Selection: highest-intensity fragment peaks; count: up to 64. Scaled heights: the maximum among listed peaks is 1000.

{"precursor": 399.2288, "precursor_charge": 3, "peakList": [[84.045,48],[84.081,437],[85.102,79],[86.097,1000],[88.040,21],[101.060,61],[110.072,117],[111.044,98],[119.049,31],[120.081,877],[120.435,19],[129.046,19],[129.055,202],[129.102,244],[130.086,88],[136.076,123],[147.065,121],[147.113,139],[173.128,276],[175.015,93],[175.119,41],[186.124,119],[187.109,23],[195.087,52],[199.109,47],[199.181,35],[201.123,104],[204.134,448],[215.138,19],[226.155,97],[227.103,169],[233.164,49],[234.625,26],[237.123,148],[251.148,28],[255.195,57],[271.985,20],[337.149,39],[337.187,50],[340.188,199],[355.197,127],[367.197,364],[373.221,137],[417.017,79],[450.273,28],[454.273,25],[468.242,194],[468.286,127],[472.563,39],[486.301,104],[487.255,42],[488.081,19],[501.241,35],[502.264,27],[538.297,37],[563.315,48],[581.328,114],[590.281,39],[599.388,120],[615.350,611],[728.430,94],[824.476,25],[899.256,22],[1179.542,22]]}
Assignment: KPELFLTYGK - secure
PTMs: none | Chemical formula: C58H90N12O15 | Mass error: -0.2 ppm | Intensity explained: 71% | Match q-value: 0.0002 | Precursor neutral mass: 1194.665 Da | Order not fixed by the main ion series: K1-P2
Peak assignments: y1 (147.113), y2 (204.134), y3 (367.197), y4 (468.242), y4++ (234.625), y5 (581.328), b2 (226.155), b3 (355.197), b4 (468.286), b5 (615.350), b6 (728.430), y1-H2O (129.102), y1-NH3 (130.086), y2-H2O (186.124), y2-NH3 (187.109), y5-H2O (563.315), b3-H2O (337.187), b4-H2O (450.273), internal PE-CO (199.109), internal LT (215.138), internal PE (227.103), internal PEL (340.188), internal PELF (487.255), immonium E-H2O (84.045), immonium K-NH3 (84.081), immonium L/I (86.097), immonium F (120.081), immonium Y (136.076)

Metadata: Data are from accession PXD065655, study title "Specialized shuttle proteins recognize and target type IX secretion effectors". Sample organism: Flavobacterium johnsoniae. The sample: strain: CJ1827 (streptomycin-resistant derivative of ATCC 17061); material: cell lysate; medium: Casitone Yeast Extract (CYE); extract: anti-GFP co-immunoprecipitation after DSSO cross-linking. For digestion, trypsin was used. Acquisition instrument: Q Exactive Plus. Multiply charged fragments may be listed at their singly charged m/z, since the data were charge-deconvoluted.